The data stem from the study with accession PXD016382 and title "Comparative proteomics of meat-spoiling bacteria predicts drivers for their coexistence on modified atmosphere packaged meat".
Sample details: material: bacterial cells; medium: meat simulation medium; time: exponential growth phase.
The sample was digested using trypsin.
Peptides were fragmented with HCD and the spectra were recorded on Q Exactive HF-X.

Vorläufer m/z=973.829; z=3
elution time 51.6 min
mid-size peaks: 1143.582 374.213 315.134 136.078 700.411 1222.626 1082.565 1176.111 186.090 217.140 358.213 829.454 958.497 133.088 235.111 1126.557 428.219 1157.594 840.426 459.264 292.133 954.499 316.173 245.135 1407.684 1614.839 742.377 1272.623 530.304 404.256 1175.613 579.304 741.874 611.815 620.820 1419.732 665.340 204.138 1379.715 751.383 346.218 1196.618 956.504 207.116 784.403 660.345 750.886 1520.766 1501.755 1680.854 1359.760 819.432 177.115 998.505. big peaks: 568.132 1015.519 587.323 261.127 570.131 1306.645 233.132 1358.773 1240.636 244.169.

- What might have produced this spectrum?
  MLALAM[Oxidation]HGLQGTPYIYQGEEIGATNPK (95%)

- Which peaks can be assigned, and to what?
  136.078 [imm. Y], 217.140 [a2], 233.132 [int. PY-CO], 244.169 [y2], 245.135 [b2], 261.127 [int. PY], 292.133 [int. YQ], 316.173 [b3], 358.213 [y3], 374.213 [int. PYI], 459.264 [y4], 530.304 [y5], 587.323 [y6], 611.815 [b12-H2O^2+], 620.820 [b12^2+], 660.345 [b13-H2O^2+], 665.340 [int. PYIYQ], 700.411 [y7], 741.874 [b14-H2O^2+], 742.377 [b14-H2O^2+ 13C], 750.886 [b14^2+], 751.383 [b14^2+ 13C], 784.403 [b7], 829.454 [y8], 840.426 [y15^2+], 954.499 [b9], 958.497 [y9], 1015.519 [y10], 1082.565 [b10], 1126.557 [y11-NH3], 1143.582 [y11], 1222.626 [b12-H2O], 1240.636 [b12], 1306.645 [y12], 1419.732 [y13]
Likely interfering peptide: NAEIIDSSDSANDIVSIGK/2 at m/z 974.49, with 186.090 [b2], 204.138 [y2], 315.134 [b3], 404.256 [y4], 428.219 [b4], 1407.684 [y14], 1520.766 [y15]